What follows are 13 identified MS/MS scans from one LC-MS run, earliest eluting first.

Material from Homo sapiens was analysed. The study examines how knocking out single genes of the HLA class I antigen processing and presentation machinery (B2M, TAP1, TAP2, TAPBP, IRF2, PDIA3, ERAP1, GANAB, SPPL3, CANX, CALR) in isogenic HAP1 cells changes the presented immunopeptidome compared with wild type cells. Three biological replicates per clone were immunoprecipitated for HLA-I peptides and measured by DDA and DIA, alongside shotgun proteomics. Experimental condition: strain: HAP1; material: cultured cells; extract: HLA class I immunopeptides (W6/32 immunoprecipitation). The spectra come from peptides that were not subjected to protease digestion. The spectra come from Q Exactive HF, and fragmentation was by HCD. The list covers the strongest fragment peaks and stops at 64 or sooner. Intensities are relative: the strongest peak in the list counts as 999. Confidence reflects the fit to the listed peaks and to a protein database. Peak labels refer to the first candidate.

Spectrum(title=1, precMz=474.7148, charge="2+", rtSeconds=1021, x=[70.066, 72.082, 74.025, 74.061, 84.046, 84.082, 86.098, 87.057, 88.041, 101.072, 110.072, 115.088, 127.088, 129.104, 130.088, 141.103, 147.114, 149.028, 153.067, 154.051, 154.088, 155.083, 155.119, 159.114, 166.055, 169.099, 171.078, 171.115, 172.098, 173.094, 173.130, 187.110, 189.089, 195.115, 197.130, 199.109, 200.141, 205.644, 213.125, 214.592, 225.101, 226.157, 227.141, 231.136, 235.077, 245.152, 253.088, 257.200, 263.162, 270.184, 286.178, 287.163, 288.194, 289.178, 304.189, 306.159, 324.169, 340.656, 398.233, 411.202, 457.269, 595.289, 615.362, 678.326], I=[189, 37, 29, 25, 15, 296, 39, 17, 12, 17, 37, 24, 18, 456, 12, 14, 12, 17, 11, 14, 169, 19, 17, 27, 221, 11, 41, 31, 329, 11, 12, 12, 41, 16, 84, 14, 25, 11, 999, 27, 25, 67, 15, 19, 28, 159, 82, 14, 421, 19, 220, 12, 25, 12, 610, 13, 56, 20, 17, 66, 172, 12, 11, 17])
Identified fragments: 70.066 = Imm-P | 72.082 = Imm-V | 74.061 = Imm-T | 110.072 = Imm-H | 159.114 = a2+ | 166.055 = y1+ | 169.099 = b2-H2O+ | 187.110 = b2+ | 189.089 = y2-CH4SO+ | 235.077 = y2-H2O+ | 253.088 = y2+ | 306.159 = b3-H2O+ | 324.169 = b3+ | 411.202 = b4+ | 595.289 = b6+ | 678.326 = b7-H2O+
Putative peptide: SVHSPSTSM[Oxidation] (prob. 90%)
Elemental formula: C37H61N11O16S; Monoisotopic mass: 947.4018 Da; From protein: Cyclin-dependent kinase 2-associated protein 1 (CDK2AP1, O14519); Residues: 21-29

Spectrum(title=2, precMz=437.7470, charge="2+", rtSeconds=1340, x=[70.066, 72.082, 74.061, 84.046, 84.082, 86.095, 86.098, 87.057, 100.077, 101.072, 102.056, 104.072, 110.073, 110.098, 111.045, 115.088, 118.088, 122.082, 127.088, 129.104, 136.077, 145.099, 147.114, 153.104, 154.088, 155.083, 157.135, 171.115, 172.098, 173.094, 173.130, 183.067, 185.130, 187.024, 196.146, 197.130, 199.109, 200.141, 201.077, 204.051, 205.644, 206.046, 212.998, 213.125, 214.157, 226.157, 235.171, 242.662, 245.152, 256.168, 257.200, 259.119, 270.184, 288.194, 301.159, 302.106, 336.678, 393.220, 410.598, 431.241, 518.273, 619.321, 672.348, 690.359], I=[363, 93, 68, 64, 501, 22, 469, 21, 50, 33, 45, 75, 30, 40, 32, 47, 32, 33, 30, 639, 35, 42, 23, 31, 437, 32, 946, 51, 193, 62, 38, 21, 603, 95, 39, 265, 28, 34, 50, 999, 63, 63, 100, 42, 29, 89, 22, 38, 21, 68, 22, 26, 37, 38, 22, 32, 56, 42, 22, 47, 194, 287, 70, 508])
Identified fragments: 74.061 = Imm-T | 86.098 = Imm-L/I | 87.057 = Imm-N | 157.135 = a2+ | 185.130 = b2+ | 256.168 = b3+ | 301.159 = y6-H2O++ | 336.678 = y7-H2O++ | 393.220 = b8++ | 431.241 = y4+ | 518.273 = y5+ | 619.321 = y6+ | 672.348 = y7-H2O+ | 690.359 = y7+
Putative peptide: ALATSNARA (prob. 99%)
Elemental formula: C35H63N13O13; Monoisotopic mass: 873.4668 Da; From protein: Neuroendocrine secretory protein 55 (GNAS, O95467); Residues: 44-52

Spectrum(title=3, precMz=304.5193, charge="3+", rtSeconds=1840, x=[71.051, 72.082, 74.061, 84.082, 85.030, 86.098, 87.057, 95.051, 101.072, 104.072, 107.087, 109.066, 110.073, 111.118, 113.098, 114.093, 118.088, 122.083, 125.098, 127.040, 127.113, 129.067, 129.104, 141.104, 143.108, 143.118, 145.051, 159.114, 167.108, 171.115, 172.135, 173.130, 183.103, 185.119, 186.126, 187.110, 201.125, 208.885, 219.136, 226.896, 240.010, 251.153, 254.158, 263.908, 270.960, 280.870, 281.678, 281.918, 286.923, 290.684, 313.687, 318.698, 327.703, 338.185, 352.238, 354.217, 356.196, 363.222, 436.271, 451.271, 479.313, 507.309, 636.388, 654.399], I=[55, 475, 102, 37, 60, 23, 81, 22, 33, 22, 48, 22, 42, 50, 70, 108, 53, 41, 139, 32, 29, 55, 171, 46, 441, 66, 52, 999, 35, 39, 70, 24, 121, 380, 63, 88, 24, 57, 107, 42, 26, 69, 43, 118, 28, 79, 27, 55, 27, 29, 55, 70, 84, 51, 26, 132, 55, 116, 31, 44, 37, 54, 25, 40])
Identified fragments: 72.082 = Imm-V | 74.061 = Imm-T | 84.082 = Imm-K-NH3 | 86.098 = Imm-L/I | 101.072 = int. AG-CO | 110.073 = Imm-H | 118.088 = y1+ | 129.067 = int. AG | 143.118 = int. VA-CO | 159.114 = a2+ | 171.115 = int. VA | 186.126 = int. GK | 187.110 = b2+ | 201.125 = y2-H2O+ | 219.136 = y2+ | 251.153 = int. IH | 318.698 = y6-H2O++ | 327.703 = y6++ | 338.185 = y3-H2O+ | 354.217 = y7-H2O++ | 356.196 = y3+ | 363.222 = y7++ | 436.271 = int. GKIH | 451.271 = y4-H2O+ | 636.388 = y6-H2O+ | 654.399 = y6+
Putative peptide: SVAGKIHTV (prob. 99%)
Elemental formula: C40H70N12O12; Monoisotopic mass: 910.5236 Da; From protein: Stonin-1 (STON1, Q9Y6Q2); Residues: 339-347

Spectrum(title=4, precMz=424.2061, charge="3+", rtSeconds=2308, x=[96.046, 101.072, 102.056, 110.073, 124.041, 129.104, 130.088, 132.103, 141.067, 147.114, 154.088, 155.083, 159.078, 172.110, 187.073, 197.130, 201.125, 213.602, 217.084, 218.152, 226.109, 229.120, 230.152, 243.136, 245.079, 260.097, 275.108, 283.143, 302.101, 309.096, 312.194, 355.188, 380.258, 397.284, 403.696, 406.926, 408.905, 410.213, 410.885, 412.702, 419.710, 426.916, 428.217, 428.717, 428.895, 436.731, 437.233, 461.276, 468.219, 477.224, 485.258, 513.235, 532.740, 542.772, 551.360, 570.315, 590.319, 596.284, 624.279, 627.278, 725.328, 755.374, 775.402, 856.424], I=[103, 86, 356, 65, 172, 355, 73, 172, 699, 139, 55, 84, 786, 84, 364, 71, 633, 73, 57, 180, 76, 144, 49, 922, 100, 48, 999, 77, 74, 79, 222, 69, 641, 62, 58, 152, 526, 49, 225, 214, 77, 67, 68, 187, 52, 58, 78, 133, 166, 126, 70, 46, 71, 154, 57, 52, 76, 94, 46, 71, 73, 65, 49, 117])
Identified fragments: 102.056 = Imm-E | 110.073 = Imm-H | 132.103 = y1+ | 159.078 = a2+ | 187.073 = b2+ | 243.136 = y2-H2O+ | 302.101 = b3+ | 419.710 = y7-H2O++ | 428.717 = y7++ | 485.258 = y8++ | 513.235 = y4+ | 542.772 = y9++ | 627.278 = y5+ | 755.374 = y6+ | 856.424 = y7+
Putative peptide: GEDLTKNHDEL (prob. 99%)
Elemental formula: C52H83N15O22; Monoisotopic mass: 1269.5837 Da; From protein: Reticulocalbin-1 (RCN1, Q15293); Residues: 321-331

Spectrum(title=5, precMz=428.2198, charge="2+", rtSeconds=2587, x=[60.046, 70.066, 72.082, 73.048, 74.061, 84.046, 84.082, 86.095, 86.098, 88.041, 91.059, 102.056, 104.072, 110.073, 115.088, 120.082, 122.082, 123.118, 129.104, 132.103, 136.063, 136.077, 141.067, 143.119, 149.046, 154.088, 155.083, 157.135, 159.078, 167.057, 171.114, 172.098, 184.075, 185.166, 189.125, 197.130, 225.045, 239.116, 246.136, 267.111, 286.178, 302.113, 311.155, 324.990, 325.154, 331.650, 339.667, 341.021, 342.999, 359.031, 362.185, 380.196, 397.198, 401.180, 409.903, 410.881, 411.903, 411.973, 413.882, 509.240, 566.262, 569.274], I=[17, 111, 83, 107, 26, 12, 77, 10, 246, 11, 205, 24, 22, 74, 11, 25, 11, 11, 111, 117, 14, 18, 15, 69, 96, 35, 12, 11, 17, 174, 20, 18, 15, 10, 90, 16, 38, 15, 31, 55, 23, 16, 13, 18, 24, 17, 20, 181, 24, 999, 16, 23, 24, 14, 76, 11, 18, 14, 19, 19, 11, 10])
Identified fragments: 74.061 = Imm-T | 84.046 = Imm-E-H2O | 86.098 = Imm-L/I | 102.056 = Imm-E | 110.073 = Imm-H | 132.103 = y1+ | 171.114 = y2-H2O+ | 189.125 = y2+ | 239.116 = a2+ | 267.111 = b2+ | 325.154 = b6-H2O++ | 362.185 = b3-H2O+ | 380.196 = b3+ | 509.240 = b4+ | 566.262 = b5+
Putative peptide: HEIEGTGL (prob. 99%)
Elemental formula: C36H58N10O14; Monoisotopic mass: 854.4134 Da; From protein: Protein Niban 2 (NIBAN2, Q96TA1); Residues: 46-53

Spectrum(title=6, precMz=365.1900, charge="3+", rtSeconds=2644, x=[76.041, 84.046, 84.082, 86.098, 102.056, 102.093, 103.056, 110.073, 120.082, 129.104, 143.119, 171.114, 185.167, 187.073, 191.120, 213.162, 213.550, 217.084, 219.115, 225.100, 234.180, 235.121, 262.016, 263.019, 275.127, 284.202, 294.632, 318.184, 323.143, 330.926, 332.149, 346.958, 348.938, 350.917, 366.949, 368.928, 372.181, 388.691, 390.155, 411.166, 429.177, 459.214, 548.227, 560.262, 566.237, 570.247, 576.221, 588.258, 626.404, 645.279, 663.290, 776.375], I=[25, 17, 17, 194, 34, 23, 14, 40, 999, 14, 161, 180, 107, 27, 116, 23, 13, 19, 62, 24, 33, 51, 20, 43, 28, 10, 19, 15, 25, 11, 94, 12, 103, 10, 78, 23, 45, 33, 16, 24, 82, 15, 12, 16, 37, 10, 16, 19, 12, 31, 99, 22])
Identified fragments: 76.041 = y1+ | 84.046 = Imm-E-H2O | 86.098 = Imm-L/I | 102.056 = Imm-E | 110.073 = Imm-H | 120.082 = Imm-F | 143.119 = int. AV-CO | 171.114 = int. AV | 185.167 = int. VL-CO | 187.073 = y2-H2O+ | 191.120 = a2+ | 213.162 = int. VL | 217.084 = int. SE | 219.115 = b2+ | 225.100 = int. HS | 235.121 = int. PH | 275.127 = int. HH | 284.202 = int. AVL | 318.184 = b3+ | 323.143 = y6-H2O++ | 332.149 = y6++ | 372.181 = int. PHH | 388.691 = y7++ | 411.166 = y4-H2O+ | 429.177 = y4+ | 459.214 = int. PHHS | 548.227 = y5-H2O+ | 566.237 = y5+ | 588.258 = int. PHHSE | 645.279 = y6-H2O+ | 663.290 = y6+ | 776.375 = y7+
Putative peptide: FAVLPHHSEG (prob. 99%)
Elemental formula: C50H72N14O14; Monoisotopic mass: 1092.5352 Da; From protein: Extracellular matrix organizing protein FRAS1 (FRAS1, Q86XX4); Residues: 17-26

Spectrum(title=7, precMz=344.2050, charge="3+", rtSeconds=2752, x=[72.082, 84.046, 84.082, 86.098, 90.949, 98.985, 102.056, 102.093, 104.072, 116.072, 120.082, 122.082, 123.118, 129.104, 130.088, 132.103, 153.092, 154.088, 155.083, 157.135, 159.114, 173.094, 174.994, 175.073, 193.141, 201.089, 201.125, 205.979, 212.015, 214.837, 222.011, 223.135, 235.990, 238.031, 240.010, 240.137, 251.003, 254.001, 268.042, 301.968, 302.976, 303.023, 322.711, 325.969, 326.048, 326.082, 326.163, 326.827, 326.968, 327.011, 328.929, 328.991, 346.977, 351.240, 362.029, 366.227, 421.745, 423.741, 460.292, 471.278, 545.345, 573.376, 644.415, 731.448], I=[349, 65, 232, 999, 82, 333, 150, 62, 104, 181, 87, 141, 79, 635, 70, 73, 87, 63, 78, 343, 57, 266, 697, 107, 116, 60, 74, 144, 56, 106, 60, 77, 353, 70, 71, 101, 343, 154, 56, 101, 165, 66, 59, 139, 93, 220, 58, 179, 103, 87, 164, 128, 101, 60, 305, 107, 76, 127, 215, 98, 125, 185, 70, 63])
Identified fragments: 72.082 = Imm-V | 84.046 = Imm-E-H2O | 84.082 = Imm-K-NH3 | 86.098 = Imm-L/I | 102.056 = Imm-E | 132.103 = y1+ | 157.135 = a2+ | 322.711 = y5++ | 366.227 = y6++ | 423.741 = y7++ | 471.278 = y8-H2O++ | 545.345 = y4+ | 644.415 = y5+ | 731.448 = y6+
Putative peptide: ALDSVERKL (prob. 99%)
Elemental formula: C44H79N13O15; Monoisotopic mass: 1029.5819 Da; From protein: Exosome complex component RRP46 (EXOSC5, Q9NQT4); Residues: 184-192

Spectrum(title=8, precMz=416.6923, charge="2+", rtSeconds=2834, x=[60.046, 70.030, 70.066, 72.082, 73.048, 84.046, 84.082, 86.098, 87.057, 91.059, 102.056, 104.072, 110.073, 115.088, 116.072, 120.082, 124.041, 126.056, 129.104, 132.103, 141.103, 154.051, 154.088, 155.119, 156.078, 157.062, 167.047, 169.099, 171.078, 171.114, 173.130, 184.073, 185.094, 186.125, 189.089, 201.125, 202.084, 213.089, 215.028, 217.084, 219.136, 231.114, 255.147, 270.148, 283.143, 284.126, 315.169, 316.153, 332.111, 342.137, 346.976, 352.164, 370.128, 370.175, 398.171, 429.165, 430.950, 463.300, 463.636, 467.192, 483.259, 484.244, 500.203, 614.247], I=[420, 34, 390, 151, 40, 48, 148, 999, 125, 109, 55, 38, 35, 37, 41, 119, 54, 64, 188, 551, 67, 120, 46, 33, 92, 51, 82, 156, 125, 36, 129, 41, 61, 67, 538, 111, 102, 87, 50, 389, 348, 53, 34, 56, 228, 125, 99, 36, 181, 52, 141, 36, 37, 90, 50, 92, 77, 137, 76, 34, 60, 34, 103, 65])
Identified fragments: 60.046 = a1+ | 70.066 = Imm-P | 84.046 = Imm-E-H2O | 86.098 = Imm-L/I | 87.057 = Imm-N | 102.056 = Imm-E | 132.103 = y1+ | 141.103 = int. PA-CO | 169.099 = int. PA | 184.073 = int. NS-H2O | 185.094 = int. DP-CO | 189.089 = a2+ | 201.125 = y2-H2O+ | 202.084 = int. NS | 213.089 = int. DP | 217.084 = b2+ | 219.136 = y2+ | 283.143 = int. PAN | 284.126 = int. DPA | 315.169 = y3-H2O+ | 316.153 = y3-NH3+ | 332.111 = b3+ | 342.137 = int. EDP | 370.175 = int. PANS | 398.171 = int. DPAN | 429.165 = b4+ | 483.259 = y5-H2O+ | 484.244 = y5-NH3+ | 500.203 = b5+ | 614.247 = b6+
Putative peptide: SEDPANSL (prob. 99%)
Elemental formula: C33H53N9O16; Monoisotopic mass: 831.3610 Da; From protein: Integral membrane protein 2A (ITM2A, O43736); Residues: 94-101

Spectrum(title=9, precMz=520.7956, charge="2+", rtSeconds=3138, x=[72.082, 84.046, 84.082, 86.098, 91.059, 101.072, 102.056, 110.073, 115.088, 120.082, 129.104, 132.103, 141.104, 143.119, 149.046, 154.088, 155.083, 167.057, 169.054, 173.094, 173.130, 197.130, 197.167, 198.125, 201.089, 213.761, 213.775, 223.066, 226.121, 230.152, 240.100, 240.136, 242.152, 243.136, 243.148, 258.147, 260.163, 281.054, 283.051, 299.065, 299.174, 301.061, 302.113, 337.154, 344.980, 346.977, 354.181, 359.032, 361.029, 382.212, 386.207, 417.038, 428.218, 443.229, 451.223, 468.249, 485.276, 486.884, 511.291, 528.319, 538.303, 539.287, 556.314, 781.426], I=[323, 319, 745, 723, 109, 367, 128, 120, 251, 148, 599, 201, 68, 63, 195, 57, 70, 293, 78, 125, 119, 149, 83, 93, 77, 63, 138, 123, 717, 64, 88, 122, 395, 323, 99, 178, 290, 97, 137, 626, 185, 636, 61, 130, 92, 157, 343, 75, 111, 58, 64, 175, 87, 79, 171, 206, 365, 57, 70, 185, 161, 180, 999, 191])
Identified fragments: 84.046 = Imm-E-H2O | 84.082 = Imm-K-NH3 | 86.098 = Imm-L/I | 101.072 = Imm-Q | 102.056 = Imm-E | 132.103 = y1+ | 230.152 = a2+ | 240.136 = b2-H2O+ | 242.152 = y2-H2O+ | 243.136 = y2-NH3+ | 258.147 = b2+ | 260.163 = y2+ | 299.174 = int. QGI | 354.181 = int. PQQ | 382.212 = b7-H2O++ | 386.207 = b3+ | 428.218 = int. EQGI | 443.229 = b4+ | 468.249 = y4-NH3+ | 485.276 = y4+ | 528.319 = a5+ | 538.303 = b5-H2O+ | 539.287 = b5-NH3+ | 556.314 = b5+ | 781.426 = b7+
Putative peptide: KEQGIPQQL (prob. 99%)
Elemental formula: C45H77N13O15; Monoisotopic mass: 1039.5662 Da; From protein: Protein stum homolog (STUM, Q69YW2); Residues: 133-141

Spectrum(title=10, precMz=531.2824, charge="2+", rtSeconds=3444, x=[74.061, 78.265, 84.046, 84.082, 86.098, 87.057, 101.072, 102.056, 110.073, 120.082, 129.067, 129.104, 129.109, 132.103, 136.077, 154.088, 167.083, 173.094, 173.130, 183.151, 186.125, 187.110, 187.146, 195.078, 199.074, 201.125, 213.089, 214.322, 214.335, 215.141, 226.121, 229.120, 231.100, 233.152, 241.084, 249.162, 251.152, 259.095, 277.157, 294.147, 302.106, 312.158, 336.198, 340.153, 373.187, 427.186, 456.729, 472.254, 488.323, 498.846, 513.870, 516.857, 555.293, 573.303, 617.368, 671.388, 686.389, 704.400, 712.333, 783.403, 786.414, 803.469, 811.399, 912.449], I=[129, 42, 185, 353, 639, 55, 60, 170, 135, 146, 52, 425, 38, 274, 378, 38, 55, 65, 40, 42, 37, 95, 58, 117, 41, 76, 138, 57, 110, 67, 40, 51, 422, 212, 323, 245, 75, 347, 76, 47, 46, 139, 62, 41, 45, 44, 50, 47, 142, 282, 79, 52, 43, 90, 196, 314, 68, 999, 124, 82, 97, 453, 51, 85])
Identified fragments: 74.061 = Imm-T | 84.046 = Imm-E-H2O | 86.098 = Imm-L/I | 102.056 = a1+ | 132.103 = y1+ | 173.130 = int. VT-CO | 187.110 = int. VS | 201.125 = int. VT | 215.141 = y2-H2O+ | 229.120 = int. EV | 231.100 = a2+ | 233.152 = y2+ | 241.084 = b2-H2O+ | 259.095 = b2+ | 340.153 = b3-H2O+ | 373.187 = int. SER | 427.186 = b4-H2O+ | 456.729 = b8-H2O++ | 472.254 = int. VSER | 488.323 = y4+ | 617.368 = y5+ | 686.389 = y6-H2O+ | 704.400 = y6+ | 712.333 = b6-H2O+ | 803.469 = y7+ | 811.399 = b7-H2O+ | 912.449 = b8-H2O+
Putative peptide: EEVSERVTL (prob. 99%)
Elemental formula: C44H76N12O18; Monoisotopic mass: 1060.5401 Da; From protein: Protein odr-4 homolog (ODR4, Q5SWX8); Residues: 130-138

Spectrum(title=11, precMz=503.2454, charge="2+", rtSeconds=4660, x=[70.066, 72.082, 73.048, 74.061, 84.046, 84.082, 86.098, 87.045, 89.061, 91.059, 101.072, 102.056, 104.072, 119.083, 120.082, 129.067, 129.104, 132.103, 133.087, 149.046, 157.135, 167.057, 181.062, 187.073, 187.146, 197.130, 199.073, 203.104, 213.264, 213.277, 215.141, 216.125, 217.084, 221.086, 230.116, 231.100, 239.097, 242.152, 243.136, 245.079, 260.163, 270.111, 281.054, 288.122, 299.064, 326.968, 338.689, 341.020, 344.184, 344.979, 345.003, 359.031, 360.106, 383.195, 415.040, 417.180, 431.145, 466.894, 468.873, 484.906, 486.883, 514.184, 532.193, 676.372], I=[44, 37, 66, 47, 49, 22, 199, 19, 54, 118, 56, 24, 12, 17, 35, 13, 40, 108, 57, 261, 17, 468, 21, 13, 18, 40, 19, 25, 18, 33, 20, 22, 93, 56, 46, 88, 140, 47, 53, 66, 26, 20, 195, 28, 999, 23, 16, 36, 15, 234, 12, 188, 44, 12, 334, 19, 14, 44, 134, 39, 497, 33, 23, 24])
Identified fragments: 74.061 = Imm-T | 84.046 = Imm-E-H2O | 86.098 = Imm-L/I | 101.072 = Imm-Q | 102.056 = Imm-E | 132.103 = y1+ | 217.084 = a2+ | 242.152 = y2-H2O+ | 243.136 = y2-NH3+ | 245.079 = b2+ | 260.163 = y2+ | 344.184 = y3-NH3+ | 360.106 = b3+ | 431.145 = b4+ | 514.184 = b5-H2O+ | 532.193 = b5+
Putative peptide: DEDATLTQL (prob. 90%)
Elemental formula: C41H68N10O19; Monoisotopic mass: 1004.4662 Da; From protein: Coatomer subunit epsilon (COPE, O14579); Residues: 176-184

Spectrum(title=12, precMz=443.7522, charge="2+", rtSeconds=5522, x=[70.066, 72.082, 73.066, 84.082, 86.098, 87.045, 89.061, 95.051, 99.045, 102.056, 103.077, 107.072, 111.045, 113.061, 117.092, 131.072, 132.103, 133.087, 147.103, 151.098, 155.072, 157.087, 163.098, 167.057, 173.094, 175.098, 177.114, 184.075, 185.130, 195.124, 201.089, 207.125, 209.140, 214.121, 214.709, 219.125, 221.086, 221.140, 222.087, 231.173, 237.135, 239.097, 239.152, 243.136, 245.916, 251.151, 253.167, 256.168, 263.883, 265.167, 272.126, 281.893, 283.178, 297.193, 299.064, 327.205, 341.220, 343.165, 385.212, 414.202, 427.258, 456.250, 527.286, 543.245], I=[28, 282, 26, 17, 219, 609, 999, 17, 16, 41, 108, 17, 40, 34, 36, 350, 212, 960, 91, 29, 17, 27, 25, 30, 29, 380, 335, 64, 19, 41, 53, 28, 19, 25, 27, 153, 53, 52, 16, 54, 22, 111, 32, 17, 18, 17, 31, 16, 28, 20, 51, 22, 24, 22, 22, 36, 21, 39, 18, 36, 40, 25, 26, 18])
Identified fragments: 72.082 = Imm-V | 86.098 = Imm-L/I | 102.056 = Imm-E | 132.103 = y1+ | 173.094 = a2+ | 201.089 = b2+ | 231.173 = y2+ | 272.126 = b3+ | 343.165 = b4+ | 414.202 = b5+ | 527.286 = b6+
Putative peptide: AEAAALEVL (prob. 99%)
Elemental formula: C39H67N9O14; Monoisotopic mass: 885.4807 Da; From protein: Outer kinetochore KNL1 complex subunit ZWINT (ZWINT, O95229); Residues: 8-16

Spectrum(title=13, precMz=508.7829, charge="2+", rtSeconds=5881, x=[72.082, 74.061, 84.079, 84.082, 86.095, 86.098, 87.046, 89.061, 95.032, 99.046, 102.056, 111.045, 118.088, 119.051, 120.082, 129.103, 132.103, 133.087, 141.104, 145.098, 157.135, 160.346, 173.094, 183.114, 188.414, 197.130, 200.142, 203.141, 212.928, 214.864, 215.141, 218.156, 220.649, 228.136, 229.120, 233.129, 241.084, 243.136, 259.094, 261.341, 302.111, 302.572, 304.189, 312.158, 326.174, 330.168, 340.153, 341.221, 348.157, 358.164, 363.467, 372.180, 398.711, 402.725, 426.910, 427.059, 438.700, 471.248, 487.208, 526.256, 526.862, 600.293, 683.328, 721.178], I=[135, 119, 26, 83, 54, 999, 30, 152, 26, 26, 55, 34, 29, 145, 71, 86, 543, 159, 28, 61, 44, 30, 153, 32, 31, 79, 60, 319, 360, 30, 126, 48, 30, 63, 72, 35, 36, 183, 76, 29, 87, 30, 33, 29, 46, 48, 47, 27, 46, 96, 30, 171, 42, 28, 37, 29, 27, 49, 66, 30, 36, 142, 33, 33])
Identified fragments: 72.082 = Imm-V | 74.061 = Imm-T | 86.098 = Imm-L/I | 102.056 = Imm-E | 132.103 = y1+ | 145.098 = int. TA-CO | 173.094 = int. TA | 203.141 = y2+ | 215.141 = a2+ | 229.120 = int. EV | 241.084 = int. EE-H2O | 243.136 = b2+ | 259.094 = int. EE | 304.189 = y3+ | 340.153 = int. EEV-H2O | 358.164 = int. EEV | 372.180 = b3+ | 471.248 = b4+ | 487.208 = int. EEVE | 600.293 = b5+
Putative peptide: IEEVEITAL (prob. 99%)
Elemental formula: C45H77N9O17; Monoisotopic mass: 1015.5437 Da